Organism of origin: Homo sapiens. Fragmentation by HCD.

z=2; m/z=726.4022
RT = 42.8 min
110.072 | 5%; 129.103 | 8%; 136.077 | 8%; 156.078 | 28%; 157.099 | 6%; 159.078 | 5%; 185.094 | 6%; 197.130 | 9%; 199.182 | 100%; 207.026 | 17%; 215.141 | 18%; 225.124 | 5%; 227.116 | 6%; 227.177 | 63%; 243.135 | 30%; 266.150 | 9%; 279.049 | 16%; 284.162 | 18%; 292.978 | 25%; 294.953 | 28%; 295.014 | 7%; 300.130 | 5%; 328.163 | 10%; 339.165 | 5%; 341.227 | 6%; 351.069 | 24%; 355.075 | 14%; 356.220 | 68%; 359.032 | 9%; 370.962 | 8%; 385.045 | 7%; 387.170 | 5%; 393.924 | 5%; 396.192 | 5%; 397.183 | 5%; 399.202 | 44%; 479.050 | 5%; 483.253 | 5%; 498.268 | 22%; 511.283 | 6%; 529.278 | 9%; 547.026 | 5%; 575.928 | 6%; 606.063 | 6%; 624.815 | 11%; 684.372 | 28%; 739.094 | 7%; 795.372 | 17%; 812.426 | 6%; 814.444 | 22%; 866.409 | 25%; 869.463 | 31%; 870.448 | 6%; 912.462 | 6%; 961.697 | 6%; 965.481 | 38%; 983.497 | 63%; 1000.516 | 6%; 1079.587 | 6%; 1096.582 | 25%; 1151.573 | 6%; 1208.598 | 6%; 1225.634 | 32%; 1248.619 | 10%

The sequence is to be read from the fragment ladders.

The 2+ precursor at m/z 726.4022 corresponds to a neutral mass of 1450.790 Da.

y series from the C-terminal end, starting value H2O + H+ (19.018):
y1 156.078: +137.060 = H
y2 227.116: +71.038 = A
y3 328.163: +101.047 = T
y4 399.202: +71.039 = A
y5 498.268: +99.066 = V
y7 684.372: +186.104 = a gap (could be S + V, in either order)
y8 812.426: +128.054 = Q
y10 983.497: +171.071 = a gap (could be G + N, in either order)
y11 1096.582: +113.085 = L/I
y12 1225.634: +129.052 = E
From the final y ion to the full peptide (MH+): 226.16 = maybe L/I + L/I

We read the b series from the N-terminus, starting from a proton (1.007):
b2 227.177: +226.170 = maybe L/I + L/I
b3 356.220: +129.043 = E

So far the sequence reads [226.170]EL[171.071]Q[186.104]VATAH, with masses in place of the unread parts. Each L may be isoleucine.

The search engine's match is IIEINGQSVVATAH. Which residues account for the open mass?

II accounts for the 226.170 gap (calc. 226.168).
NG accounts for the 171.071 gap (calc. 171.064).
SV accounts for the 186.104 gap (calc. 186.100).
The whole peptide comes to 1450.778 Da, against 1450.790 measured.

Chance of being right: 0.99
Peak annotations: 199.182 [a2]; 356.220 [b3]; 227.177 [b2]; 983.497 [y10]; 399.202 [y4]; 965.481 [y10-H2O]; 1225.634 [y12]; 243.135 [internal IE]; 156.078 [y1]; 684.372 [y7]; 1096.582 [y11]; 498.268 [y5]; 215.141 [internal IE-CO]; 328.163 [y3]; 1208.598 [y12-NH3]; 812.426 [y8]; 227.116 [y2]; 110.072 [imm. H]; 300.130 [internal NGQ]; 225.124 [internal IE-H2O]